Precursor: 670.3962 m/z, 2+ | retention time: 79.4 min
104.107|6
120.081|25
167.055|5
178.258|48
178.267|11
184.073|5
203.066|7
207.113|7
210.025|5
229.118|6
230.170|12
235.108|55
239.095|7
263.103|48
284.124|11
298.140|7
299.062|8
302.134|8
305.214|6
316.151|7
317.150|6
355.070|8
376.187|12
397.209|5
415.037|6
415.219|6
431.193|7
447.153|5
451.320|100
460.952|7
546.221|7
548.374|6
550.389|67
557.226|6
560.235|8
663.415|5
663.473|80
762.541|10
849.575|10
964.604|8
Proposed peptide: DFIDSVLVK[TMTpro]
Estimated probability: 99%
Alternative assignments: -
Mods: a TMTpro tag on K9; Calculated mass: 1338.7720 Da; Precursor error: +4.4 ppm; Explained intensity: 73%; Cleavages seen: 7 of 8; From protein: TOM1-like protein 2 (Tom1l2, Q5SRX1); Location: 93-101; Species: Mus musculus; Order not shown by the fragments: D1-F2
Ions assigned:
  120.081 imm. F
  203.066 int(DS)
  229.118 int(ID)
  235.108 a2
  263.103 b2
  284.124 int(DSV-H2O)
  298.140 int(IDS-H2O)
  302.134 int(DSV)
  305.214 cleaved tag
  316.151 int(IDS)
  376.187 b3
  415.219 int(IDSV)
  451.320 y1
  550.389 y2
  560.235 b5-H2O
  663.473 y3
  762.541 y4
  849.575 y5
  964.604 y6

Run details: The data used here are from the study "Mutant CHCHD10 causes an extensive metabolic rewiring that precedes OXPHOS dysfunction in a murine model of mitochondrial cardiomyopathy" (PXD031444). Sample organism: Mus musculus. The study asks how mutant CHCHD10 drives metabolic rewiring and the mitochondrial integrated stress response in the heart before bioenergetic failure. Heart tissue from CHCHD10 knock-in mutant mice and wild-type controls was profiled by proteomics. Sample conditions: material: heart. Enzyme used for proteolysis: trypsin. Instrument used: Orbitrap Fusion Lumos. Fragmentation used: HCD.